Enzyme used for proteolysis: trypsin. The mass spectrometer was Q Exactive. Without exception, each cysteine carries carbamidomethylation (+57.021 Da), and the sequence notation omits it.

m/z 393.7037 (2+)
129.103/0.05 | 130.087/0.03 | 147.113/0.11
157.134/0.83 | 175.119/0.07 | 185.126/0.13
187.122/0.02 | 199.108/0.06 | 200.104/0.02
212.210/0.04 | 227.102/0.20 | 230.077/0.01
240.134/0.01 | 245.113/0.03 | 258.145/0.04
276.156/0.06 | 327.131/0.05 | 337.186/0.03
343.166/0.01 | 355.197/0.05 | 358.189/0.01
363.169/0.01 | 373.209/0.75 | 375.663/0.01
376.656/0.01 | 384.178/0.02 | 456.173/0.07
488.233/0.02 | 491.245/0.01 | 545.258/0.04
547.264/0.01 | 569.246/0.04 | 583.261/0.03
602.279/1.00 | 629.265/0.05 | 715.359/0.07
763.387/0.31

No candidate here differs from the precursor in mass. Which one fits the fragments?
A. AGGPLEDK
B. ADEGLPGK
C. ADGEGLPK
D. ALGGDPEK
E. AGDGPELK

The answer is D.

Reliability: 0.99
Interpreted peaks: 129.103 = y1-H2O; 130.087 = y1-NH3; 147.113 = y1; 157.134 = a2; 185.126 = b2; 199.108 = internal-PE-CO; 227.102 = internal-PE; 230.077 = internal-GGD; 258.145 = y2-H2O; 276.156 = y2; 327.131 = internal-GGDP; 355.197 = y3-H2O; 358.189 = y7++; 373.209 = y3; 488.233 = y4; 545.258 = y5; 602.279 = y6; 715.359 = y7